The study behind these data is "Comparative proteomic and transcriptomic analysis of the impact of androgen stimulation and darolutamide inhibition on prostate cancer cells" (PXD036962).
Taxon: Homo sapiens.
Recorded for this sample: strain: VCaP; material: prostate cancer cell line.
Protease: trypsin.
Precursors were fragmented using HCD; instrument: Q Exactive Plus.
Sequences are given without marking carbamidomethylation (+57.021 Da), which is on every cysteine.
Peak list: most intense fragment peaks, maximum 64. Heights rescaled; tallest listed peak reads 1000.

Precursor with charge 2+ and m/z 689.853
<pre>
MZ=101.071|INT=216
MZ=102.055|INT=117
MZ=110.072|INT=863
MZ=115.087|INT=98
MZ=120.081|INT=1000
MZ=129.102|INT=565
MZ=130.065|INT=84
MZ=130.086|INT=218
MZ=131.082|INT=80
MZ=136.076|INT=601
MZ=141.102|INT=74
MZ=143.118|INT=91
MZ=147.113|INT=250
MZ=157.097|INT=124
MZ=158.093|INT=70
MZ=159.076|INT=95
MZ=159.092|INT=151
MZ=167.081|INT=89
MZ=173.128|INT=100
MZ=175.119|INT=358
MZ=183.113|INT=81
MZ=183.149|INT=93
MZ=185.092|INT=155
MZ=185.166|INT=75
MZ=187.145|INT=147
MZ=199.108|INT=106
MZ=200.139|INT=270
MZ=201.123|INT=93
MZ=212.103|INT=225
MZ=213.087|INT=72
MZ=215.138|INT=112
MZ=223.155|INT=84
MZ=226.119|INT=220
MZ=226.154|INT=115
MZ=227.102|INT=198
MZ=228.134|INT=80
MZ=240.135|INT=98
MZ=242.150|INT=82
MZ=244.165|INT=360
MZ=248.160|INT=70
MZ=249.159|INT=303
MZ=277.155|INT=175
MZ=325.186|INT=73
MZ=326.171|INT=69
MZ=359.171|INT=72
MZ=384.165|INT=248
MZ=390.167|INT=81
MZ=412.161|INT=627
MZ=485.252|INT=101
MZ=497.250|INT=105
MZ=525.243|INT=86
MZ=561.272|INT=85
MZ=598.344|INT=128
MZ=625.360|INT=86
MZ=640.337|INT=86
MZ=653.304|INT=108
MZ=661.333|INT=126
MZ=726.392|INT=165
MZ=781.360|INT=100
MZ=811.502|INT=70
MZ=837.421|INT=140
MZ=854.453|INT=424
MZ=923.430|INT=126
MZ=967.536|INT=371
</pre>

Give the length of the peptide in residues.
The peptide has 10 residues.

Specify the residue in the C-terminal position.
It is arginine (R).

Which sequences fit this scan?
- (pyro)-QYHLQQLFYR | 0.90

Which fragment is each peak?
101.071 (Q immonium); 110.072 (H immonium); 120.081 (F immonium); 136.076 (Y immonium); 158.093 (y1-NH3); 175.119 (y1); 242.150 (LQ internal); 384.165 (a3); 412.161 (b3); 485.252 (y3); 497.250 (a4); 525.243 (b4); 653.304 (b5); 726.392 (y5); 781.360 (b6); 837.421 (y6-NH3); 854.453 (y6); 967.536 (y7)

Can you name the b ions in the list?
b3, b4, b5 and b6.

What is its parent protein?
Zinc transporter ZIP6 (SLC39A6, Q13433), residues 54 to 63.

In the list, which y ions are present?
y1, y3, y5, y6 and y7.